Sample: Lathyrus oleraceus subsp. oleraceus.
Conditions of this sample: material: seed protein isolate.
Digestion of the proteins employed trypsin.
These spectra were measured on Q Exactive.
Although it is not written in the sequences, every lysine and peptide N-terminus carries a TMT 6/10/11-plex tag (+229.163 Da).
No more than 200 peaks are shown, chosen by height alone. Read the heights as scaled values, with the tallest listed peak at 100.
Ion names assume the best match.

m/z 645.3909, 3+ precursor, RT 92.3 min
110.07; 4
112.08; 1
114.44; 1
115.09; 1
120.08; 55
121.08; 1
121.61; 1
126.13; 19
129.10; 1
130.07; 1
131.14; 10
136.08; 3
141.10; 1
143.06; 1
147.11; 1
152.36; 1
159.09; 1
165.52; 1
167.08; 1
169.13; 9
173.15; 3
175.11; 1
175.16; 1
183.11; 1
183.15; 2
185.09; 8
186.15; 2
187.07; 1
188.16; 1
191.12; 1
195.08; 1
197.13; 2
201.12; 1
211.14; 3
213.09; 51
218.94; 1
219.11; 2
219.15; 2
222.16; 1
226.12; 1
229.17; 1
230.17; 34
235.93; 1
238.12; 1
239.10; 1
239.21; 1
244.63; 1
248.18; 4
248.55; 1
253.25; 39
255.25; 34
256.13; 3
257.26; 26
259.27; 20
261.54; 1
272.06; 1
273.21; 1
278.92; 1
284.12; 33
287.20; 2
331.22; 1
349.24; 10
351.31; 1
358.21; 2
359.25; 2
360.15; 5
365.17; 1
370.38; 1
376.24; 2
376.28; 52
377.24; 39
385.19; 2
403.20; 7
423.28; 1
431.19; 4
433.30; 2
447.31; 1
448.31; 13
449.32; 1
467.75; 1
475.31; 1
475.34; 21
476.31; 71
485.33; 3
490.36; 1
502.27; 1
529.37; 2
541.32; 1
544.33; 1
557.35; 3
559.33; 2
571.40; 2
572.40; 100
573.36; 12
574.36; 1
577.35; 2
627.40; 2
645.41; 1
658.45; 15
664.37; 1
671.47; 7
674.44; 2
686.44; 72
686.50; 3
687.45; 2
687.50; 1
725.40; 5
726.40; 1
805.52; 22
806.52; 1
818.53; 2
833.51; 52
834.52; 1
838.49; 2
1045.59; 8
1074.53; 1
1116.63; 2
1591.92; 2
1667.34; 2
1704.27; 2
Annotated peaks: 376.28 y1 +K, 475.34 y2 +V, 572.40 y3 +P, 671.47 y4 +V, 818.53 y5 +F, 377.24 b1 +F, 476.31 b2 +V, 573.36 b3 +P, 686.44 b4 +L, 833.51 b5 +F, 1045.59 b7 +PD, 1116.63 b8 +A, 359.25 y1-NH3, 349.24 a1, 448.31 a2, 658.45 a4, 805.52 a5, 169.13 internal VP-CO, 183.15 internal PL-CO, 185.09 internal PD-CO, 187.07 internal DA, 191.12 internal AF-CO, 197.13 internal VP, 211.14 internal PL, 213.09 internal PD, 219.11 internal AF, 284.12 internal PDA, 358.21 internal PLF, 360.15 internal FPD, 431.19 internal FPDA, 120.08 F immonium, 230.17 intact tag, 126.13 reporter ion, 131.14 reporter ion, 121.08 F immonium+i, 449.32 a2+i, 574.36 b3+i, 687.45 b4+i, 806.52 a5+i, 834.52 b5+i
Peptide call: FVPLFPDAFVPVK (confidence 0.99)
PTMs: only the fixed ones
Elemental formula: C92[13C]8H150N16[15N]2O20
Share of listed intensity explained: 76%
Bonds covered: 11 of 12
Source protein: RING-type E3 ubiquitin transferase (KIW84_014956, A0A9D5BPL1)
Location: 186-198
Protein's organism: Pisum sativum
Order taken from the database: P6-D7